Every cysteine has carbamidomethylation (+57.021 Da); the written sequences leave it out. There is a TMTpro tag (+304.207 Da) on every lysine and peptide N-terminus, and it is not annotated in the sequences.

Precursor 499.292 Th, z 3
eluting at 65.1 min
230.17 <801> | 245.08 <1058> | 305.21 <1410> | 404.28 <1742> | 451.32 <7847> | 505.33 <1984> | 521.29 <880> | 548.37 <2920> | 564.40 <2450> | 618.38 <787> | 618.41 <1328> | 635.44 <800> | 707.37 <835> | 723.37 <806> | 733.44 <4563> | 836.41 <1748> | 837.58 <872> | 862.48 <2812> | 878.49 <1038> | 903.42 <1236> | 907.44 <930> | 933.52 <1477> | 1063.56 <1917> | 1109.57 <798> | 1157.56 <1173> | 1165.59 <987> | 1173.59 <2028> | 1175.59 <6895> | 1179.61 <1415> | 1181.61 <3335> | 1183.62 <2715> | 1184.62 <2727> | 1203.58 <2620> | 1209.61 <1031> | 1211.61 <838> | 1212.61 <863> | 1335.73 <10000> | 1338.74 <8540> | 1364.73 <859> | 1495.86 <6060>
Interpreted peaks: -
ID: none found
Observed mass: 1494.854 Da

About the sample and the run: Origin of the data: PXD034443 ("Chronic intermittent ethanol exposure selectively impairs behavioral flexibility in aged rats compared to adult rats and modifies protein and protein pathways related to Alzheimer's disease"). The material is from Rattus norvegicus. Sample details: material: hippocampus; time: aged (70 weeks old at start); tmt mix: ethanol gavage and water gavage rats; fraction: 2. Peptides were generated by digestion with trypsin. The experiment used Q Exactive HF as its mass spectrometer.